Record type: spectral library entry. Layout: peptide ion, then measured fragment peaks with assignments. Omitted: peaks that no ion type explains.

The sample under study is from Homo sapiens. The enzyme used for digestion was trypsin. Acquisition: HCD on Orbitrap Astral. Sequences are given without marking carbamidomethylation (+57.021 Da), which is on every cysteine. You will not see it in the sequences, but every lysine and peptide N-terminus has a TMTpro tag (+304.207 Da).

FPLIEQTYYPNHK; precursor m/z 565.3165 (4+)
962.543[4] (y5)
799.473[24] (y4)
775.506[13] (b4)
742.378[4] (y9++)
733.370[5] (y9-H2O++)
668.854[5] (y8-H2O++)
662.421[58] (b3)
634.424[13] (a3)
613.828[4] (y7++)
604.827[3] (y7-H2O++)
588.379[13] (y2)
563.306[3] (y6++)
561.056[6] (prec-NH3++++)
481.771[13] (y5++)
452.284[100] (b1)
451.320[30] (y1)
424.286[8] (a1)
400.240[19] (y4++)
391.728[8] (y4-NH3++)
359.156[3] (int(EQT))
351.713[6] (y3++)
349.164[3] (int(PNH))
341.143[9] (int(EQT-H2O))
305.214[16] (whole tag)
294.691[9] (y2++)
265.117[5] (int(TY))
243.134[4] (int(IE))
212.102[6] (int(PN))
136.075[19] (imm Y)
120.081[3] (imm F)
110.071[10] (imm H)
Confidence: very strong

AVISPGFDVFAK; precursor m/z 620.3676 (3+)
1091.598[26] (b8)
883.517[8] (y5)
829.510[23] (b6)
675.435[100] (b4)
669.424[61] (y3)
657.422[31] (b4-H2O)
647.437[6] (a4)
588.402[65] (b3)
560.409[5] (a3)
522.354[59] (y2)
516.243[9] (int(PGFDV))
475.318[40] (b2)
451.318[63] (y1)
447.321[4] (a2)
417.175[88] (int(PGFD))
376.251[33] (b1)
348.254[6] (a1)
320.125[5] (int(GFD))
305.212[10] (whole tag)
302.149[11] (int(PGF))
263.100[7] (int(FD))
242.113[6] (int(SPG))
155.081[26] (int(PG))
120.080[67] (imm F)
Confidence: very strong

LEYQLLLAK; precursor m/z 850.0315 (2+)
1177.732[22] (b7)
1064.633[55] (b6)
951.554[22] (b5)
861.605[20] (y5)
838.468[55] (b4)
820.445[18] (b4-H2O)
748.524[18] (y4)
710.403[21] (b3)
682.411[25] (a3)
547.340[41] (b2)
522.361[31] (y2)
519.343[25] (a2)
451.318[100] (y1)
418.298[33] (b1)
305.214[75] (whole tag)
Confidence: very strong

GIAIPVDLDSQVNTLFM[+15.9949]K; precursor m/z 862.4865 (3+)
970.590[14] (b7)
959.548[9] (y5)
756.489[12] (b5)
745.427[32] (y3)
681.423[43] (y3-CH4SO)
659.442[100] (b4)
598.355[48] (y2)
546.354[64] (b3)
540.264[35] (int(PVDLD))
475.326[16] (b2)
451.317[13] (y1)
444.206[11] (int(LDSQ))
331.123[24] (int(DSQ))
312.155[55] (int(PVD))
120.080[7] (imm F)
Confidence: very strong